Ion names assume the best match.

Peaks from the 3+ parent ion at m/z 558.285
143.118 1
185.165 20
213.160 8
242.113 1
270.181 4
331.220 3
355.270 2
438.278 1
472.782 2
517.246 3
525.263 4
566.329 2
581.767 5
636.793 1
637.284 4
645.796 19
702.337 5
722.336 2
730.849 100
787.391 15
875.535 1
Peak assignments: y12++ (730.849), a2 (185.165), y10++ (645.796), y13++ (787.391), b2 (213.160), y9++ (581.767), y11++ (702.337), b3 (270.181), y13+++ (525.263), y10-NH3++ (637.284), y2 (331.220), y8++ (517.246), y12-NH3++ (722.336), y10-H2O++ (636.793)
Ranked matches: {"VLGIQEAQMQEDRR": "99%"}
Theoretical neutral mass: 1671.8363 Da
Explained intensity: 95%
Bond coverage: 7 of 13
Neutral mass: 1671.833 Da
Order not fixed by the main ion series: A7-D12

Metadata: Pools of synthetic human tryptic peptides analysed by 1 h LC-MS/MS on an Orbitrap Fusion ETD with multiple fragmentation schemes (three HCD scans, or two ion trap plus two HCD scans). Sample details: run type: standard. The experiment used HCD for fragmentation. The peptides are synthetic standards.